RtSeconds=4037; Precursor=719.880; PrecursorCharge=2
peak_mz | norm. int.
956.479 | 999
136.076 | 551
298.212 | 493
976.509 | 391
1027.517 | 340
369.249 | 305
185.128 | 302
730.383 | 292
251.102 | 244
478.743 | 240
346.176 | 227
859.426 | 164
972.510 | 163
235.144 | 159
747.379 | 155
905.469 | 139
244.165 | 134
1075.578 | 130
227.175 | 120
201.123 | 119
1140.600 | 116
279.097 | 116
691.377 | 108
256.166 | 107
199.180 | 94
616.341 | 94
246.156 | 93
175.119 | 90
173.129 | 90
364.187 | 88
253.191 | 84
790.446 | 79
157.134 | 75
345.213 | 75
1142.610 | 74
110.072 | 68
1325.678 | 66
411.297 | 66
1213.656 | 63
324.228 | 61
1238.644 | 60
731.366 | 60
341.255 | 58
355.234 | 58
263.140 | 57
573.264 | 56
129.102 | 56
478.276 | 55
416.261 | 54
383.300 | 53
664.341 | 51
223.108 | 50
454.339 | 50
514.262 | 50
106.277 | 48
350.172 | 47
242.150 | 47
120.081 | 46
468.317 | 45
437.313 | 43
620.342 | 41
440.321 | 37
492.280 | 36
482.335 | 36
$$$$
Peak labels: 244.165 (y2), 345.213 (y3), 492.280 (y4), 620.342 (y5), 691.377 (y6), 790.446 (y7), 905.469 (y8), 976.509 (y9), 1075.578 (y10), 1238.644 (y11), 1325.678 (y12), 201.123 (b2), 364.187 (b3), 129.102 (y1-H2O), 346.176 (b3-H2O), 730.383 (b7-H2O), 173.129 (a2), 350.172 (SYV internal), 120.081 (imm. F), 136.076 (imm. Y)
Ranking:
#1 ISYVADVAQFTPK | almost certain, 99%
Mods: none; Chemical formula: C67H103N15O20; Calculated mass: 1437.7504 Da; Explained intensity: 32%; Bond coverage: 11 of 12; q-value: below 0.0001; Taxon: Paracoccus denitrificans; Residues the ladder does not order: P12-K13
Apparently also in the isolation window: LALLAPQDAEGALR [z=2] - 175.119 (y1), 185.128 (b2), 298.212 (b3), 411.297 (b4), 416.261 (y4), 482.335 (b5), 616.341 (y6), 731.366 (y7), 859.426 (y8), 956.479 (y9), 1027.517 (y10), 1140.600 (y11)

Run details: Sample species: Paracoccus denitrificans SD1. Experimental condition: material: cells. enzyme=trypsin. Which instrument and fragmentation? Orbitrap Exploris 480 and HCD.